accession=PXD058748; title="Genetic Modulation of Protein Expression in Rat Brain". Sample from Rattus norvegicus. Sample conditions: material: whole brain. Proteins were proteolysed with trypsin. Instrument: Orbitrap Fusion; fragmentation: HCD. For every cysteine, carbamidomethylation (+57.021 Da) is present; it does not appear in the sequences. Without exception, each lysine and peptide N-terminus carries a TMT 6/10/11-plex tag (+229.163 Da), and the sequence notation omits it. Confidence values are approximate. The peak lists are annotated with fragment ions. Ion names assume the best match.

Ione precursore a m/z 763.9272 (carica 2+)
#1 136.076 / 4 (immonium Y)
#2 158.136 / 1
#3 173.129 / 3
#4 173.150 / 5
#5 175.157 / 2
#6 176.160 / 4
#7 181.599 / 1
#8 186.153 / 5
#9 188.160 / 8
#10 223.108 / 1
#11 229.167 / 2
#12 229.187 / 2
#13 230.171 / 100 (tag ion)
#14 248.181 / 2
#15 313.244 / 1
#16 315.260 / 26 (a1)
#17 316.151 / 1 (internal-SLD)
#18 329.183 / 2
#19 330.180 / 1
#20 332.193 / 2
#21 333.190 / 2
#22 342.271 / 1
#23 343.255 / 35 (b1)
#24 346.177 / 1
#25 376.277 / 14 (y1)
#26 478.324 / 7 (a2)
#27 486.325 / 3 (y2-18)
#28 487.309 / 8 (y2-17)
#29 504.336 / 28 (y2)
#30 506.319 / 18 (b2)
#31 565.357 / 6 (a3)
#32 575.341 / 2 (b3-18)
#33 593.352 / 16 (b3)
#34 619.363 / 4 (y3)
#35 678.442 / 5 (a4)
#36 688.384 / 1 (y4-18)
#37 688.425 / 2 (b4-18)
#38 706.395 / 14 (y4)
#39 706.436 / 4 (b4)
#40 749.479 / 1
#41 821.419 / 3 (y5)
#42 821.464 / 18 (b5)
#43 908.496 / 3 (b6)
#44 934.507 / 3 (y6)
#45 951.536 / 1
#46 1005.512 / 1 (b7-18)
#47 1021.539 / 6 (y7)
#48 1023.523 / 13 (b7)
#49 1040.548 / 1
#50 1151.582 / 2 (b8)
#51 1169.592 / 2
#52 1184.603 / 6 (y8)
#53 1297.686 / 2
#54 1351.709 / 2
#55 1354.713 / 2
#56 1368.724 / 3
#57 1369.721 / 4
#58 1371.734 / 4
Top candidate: LYSLDSDQK
Conf.: 99%
Modified residues: only the fixed ones | Bonds covered: 8 of 8 | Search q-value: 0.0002 | Precursor neutral mass: 1525.840 Da